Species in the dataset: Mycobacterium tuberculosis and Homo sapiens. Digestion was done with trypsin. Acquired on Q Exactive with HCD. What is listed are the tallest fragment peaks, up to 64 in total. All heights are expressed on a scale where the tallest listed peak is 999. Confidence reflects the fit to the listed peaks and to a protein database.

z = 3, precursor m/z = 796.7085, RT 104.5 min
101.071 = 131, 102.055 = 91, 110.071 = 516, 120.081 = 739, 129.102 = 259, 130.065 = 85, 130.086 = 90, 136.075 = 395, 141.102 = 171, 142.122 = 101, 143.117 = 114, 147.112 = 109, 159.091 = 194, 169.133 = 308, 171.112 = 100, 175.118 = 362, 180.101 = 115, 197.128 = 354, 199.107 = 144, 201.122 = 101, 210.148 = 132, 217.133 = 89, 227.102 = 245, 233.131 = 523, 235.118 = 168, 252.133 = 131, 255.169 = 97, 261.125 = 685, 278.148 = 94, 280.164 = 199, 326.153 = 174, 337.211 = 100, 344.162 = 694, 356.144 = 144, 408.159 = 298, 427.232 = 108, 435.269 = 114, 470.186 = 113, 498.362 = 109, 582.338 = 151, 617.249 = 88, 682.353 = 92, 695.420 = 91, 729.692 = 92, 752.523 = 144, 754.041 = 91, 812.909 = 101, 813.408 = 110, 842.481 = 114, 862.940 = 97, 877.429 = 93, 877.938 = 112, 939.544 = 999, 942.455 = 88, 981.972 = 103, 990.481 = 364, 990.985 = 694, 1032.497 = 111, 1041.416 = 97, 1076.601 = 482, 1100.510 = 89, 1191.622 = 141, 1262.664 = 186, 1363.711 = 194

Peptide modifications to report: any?
Yes. Present: oxidation on M4.

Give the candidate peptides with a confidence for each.
CSRM[Oxidation]EPRFCADHPFLFFIR
Reliability: firm, 99%

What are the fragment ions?
175.118 → y1
435.269 → y3
582.338 → y4
695.420 → y5
842.481 → y6
939.544 → y7
1076.601 → y8
1191.622 → y9
1262.664 → y10
102.055 → immonium E
110.071 → immonium H
120.081 → immonium F

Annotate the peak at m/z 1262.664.
m/z 1262.664: y10, the last 10 residues (ADHPFLFFIR), charge 1+.

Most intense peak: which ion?
You are looking at y7 at m/z 939.544, which corresponds to the last 7 residues (PFLFFIR), charge 1+.

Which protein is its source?
Serpin B8 (SERPINB8, P50452, Homo sapiens), residues 340 to 358.

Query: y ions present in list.
y1, y3, y4, y5, y6, y7, y8, y9 and y10.